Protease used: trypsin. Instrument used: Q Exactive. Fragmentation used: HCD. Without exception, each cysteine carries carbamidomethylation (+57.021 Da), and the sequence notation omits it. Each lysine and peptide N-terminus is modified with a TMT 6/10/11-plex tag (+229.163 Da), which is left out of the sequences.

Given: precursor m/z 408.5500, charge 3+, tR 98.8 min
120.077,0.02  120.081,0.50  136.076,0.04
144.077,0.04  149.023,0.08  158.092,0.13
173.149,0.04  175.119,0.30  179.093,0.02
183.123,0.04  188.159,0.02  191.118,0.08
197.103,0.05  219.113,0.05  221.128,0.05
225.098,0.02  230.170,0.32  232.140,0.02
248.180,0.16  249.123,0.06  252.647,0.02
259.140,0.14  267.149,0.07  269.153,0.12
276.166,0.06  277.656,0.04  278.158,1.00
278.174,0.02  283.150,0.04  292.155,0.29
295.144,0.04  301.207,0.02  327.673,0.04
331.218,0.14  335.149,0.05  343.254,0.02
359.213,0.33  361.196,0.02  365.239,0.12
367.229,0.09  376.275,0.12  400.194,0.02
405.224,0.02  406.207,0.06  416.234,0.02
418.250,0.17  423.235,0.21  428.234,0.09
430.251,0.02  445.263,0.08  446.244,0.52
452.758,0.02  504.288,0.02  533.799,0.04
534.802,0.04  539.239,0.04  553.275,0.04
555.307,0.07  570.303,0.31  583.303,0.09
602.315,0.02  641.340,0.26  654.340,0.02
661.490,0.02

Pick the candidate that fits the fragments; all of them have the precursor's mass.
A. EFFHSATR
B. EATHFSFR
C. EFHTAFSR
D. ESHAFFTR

D - ESHAFFTR. The b and y ion matches total 3 for A, 3 for B, 2 for C and 11 for D.

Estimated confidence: very strong
Ions assigned: 175.119 y1 | 276.166 y2 | 423.235 y3 | 570.303 y4 | 641.340 y5 | 359.213 b1 | 446.244 b2 | 583.303 b3 | 292.155 b3²⁺ | 654.340 b4 | 327.673 b4²⁺ | 158.092 y1-NH3 | 259.140 y2-NH3 | 405.224 y3-H2O | 406.207 y3-NH3 | 553.275 y4-NH3 | 428.234 b2-H2O | 283.150 b3-H2O²⁺ | 331.218 a1 | 418.250 a2 | 555.307 a3 | 191.118 int. AF-CO | 197.103 int. SH-CO | 219.113 int. AF | 221.128 int. FT-CO | 225.098 int. SH | 249.123 int. FT | 267.149 int. FF-CO | 295.144 int. FF | 120.081 Imm-F | 230.170 whole tag